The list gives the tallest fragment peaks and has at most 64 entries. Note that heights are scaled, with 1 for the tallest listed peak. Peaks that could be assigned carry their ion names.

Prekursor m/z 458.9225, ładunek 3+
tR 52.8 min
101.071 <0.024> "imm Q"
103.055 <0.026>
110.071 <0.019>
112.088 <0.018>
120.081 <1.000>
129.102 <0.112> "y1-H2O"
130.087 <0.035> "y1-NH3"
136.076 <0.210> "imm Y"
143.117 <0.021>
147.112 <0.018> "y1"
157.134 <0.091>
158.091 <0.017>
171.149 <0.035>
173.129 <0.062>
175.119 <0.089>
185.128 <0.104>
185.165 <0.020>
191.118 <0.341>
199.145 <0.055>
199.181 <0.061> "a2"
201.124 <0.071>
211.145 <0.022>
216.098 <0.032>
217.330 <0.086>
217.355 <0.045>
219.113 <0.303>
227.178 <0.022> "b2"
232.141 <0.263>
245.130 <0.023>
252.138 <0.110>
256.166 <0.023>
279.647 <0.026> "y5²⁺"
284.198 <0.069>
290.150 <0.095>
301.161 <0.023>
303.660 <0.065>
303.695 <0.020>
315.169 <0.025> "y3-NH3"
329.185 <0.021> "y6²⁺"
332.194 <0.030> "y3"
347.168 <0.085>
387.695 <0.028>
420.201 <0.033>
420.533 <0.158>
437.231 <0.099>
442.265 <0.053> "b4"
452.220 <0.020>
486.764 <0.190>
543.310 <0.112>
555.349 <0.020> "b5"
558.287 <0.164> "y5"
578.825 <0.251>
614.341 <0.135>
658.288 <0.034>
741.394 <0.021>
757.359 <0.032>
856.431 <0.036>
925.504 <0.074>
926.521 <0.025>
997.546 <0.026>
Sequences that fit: {"IISQIYVPEQGK": "90%"}
Precursor mass error: -7.1 ppm | Matched intensity: 15% | Bonds covered: 7 of 11 | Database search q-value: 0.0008 | From protein: ABC transporter ATP-binding protein (rgpDc, O82876) | Taxon: Streptococcus mutans

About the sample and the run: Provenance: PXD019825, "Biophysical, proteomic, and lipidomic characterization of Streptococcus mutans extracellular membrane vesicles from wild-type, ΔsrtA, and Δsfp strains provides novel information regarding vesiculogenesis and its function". Sample origin: Streptococcus mutans serotype C. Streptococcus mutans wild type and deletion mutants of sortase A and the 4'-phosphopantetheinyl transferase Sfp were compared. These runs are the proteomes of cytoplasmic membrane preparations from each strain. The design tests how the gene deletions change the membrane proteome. Digest: trypsin. The mass spectrometer used for acquisition was Q Exactive HF.